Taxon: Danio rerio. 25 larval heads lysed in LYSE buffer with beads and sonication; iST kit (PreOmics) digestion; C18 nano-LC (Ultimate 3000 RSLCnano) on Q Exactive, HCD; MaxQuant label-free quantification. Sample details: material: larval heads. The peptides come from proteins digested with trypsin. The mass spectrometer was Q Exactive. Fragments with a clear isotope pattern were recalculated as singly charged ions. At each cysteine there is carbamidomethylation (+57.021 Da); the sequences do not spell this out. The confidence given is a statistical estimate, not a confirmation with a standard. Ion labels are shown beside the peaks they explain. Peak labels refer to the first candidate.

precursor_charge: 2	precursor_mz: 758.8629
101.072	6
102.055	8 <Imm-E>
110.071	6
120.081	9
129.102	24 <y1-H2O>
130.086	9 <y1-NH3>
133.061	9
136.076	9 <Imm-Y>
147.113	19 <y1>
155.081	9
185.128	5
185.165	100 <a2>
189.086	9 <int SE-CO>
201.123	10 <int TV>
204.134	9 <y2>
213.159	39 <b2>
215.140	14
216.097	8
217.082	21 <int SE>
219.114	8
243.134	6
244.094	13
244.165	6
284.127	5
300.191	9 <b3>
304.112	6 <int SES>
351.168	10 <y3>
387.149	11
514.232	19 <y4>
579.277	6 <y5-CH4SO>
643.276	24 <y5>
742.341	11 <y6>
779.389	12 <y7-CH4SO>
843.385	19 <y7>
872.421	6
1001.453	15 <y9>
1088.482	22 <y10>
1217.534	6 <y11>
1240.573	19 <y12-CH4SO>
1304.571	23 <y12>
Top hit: LVSESSATVEYM[Oxidation]GK, confident
Mods: oxidation on M12
Elemental formula: C64H105N15O25S
Calculated mass: 1515.7127 Da
Precursor mass error: -0.9 ppm
Protein match: Cytochrome c oxidase subunit 7A2-like, mitochondrial (cox7a2l, Q7SXI1)
Residues: 45-58
Observed mass: 1515.711 Da
Stretches of unproven order: L1-V2, S6-A7